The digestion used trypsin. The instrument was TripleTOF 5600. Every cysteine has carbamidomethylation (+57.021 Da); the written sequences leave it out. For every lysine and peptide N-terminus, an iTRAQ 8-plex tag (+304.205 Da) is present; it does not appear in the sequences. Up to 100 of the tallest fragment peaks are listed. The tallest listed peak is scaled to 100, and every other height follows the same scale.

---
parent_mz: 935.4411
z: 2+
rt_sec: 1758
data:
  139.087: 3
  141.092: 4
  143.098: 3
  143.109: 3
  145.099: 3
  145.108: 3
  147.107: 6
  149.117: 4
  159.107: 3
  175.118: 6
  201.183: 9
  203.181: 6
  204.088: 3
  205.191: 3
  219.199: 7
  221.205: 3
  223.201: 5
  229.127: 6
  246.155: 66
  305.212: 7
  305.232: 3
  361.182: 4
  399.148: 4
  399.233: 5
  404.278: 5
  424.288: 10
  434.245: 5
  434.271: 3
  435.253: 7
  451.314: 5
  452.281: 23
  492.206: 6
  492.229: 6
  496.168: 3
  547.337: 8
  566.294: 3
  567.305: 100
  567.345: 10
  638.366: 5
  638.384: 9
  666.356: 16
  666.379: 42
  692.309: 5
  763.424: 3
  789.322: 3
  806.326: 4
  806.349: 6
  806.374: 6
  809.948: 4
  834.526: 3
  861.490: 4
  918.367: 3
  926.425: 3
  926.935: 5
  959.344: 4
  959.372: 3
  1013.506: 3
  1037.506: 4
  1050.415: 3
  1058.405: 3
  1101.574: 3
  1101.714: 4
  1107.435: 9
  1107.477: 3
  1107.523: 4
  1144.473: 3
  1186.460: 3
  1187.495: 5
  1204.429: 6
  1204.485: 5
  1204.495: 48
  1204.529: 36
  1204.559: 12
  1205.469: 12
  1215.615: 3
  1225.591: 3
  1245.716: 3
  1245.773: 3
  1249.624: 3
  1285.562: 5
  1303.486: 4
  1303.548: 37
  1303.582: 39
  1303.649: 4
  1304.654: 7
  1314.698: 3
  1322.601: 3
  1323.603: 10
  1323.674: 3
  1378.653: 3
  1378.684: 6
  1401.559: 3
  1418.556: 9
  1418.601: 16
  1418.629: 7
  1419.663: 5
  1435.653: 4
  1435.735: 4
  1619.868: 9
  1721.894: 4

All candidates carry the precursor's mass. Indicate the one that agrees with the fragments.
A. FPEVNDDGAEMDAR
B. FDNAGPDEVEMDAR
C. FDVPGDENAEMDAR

C

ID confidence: secure
Fragment assignments: y1 (175.118) | y2-NH3 (229.127) | y2 (246.155) | whole tag (305.212) | y3 (361.182) | internal-PGDE (399.148) | a1 (424.288) | b1 (452.281) | y4 (492.229) | b2 (567.305) | a3 (638.384) | b3 (666.379) | y6 (692.309) | b4 (763.424) | y7-NH3 (789.322) | y7 (806.349) | y8-NH3 (918.367) | p-H2O²⁺ (926.425) | p-NH3²⁺ (926.935) | y9 (1050.415) | y10 (1107.435) | y11-H2O (1186.460) | y11 (1204.495) | b9 (1249.624) | y12-H2O (1285.562) | y12 (1303.548) | b10 (1378.653) | y13-NH3 (1401.559) | y13 (1418.601)